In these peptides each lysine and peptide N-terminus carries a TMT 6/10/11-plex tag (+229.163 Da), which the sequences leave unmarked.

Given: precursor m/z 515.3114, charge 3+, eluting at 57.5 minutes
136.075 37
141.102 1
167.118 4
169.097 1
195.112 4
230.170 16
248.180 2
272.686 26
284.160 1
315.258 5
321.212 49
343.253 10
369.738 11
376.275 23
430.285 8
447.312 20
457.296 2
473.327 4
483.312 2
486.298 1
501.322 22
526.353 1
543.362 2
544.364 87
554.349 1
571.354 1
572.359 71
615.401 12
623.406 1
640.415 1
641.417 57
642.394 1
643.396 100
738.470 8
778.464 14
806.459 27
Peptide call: LSAAAYPPPAK
ID confidence: very high, 99%
Precursor error: -3.4 ppm
Share of listed intensity explained: 98%
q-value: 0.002
Measured neutral mass: 1542.912 Da
Matched peaks:
b5: 643.396
y3: 544.364
b4: 572.359
y4: 641.417
y4(2+): 321.212
imm. Y: 136.075
b6: 806.459
y3(2+): 272.686
y1: 376.275
b3: 501.322
y2: 447.312
tag ion: 230.170
a6: 778.464
a5: 615.401
y5(2+): 369.738
b1: 343.253
y5: 738.470
b2: 430.285
a1: 315.258
a3: 473.327
internal PP: 195.112
internal PP-CO: 167.118
b3-H2O: 483.312
internal PA-CO: 141.102
y3-H2O: 526.353
y4-H2O: 623.406
internal PA: 169.097
b4-H2O: 554.349

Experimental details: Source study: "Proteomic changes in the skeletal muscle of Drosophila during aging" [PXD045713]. The biological material was derived from Drosophila melanogaster. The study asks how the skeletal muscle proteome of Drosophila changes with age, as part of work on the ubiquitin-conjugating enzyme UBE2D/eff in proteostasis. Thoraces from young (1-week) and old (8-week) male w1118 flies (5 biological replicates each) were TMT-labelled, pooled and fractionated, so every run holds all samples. Recorded for this sample: run type: fraction series; strain: w1118; material: thorax (skeletal muscle), male; mixed conditions: age 1 week and 8 weeks; fraction: 3. Protease used: trypsin. Note that the data were acquired on Orbitrap Fusion with HCD fragmentation.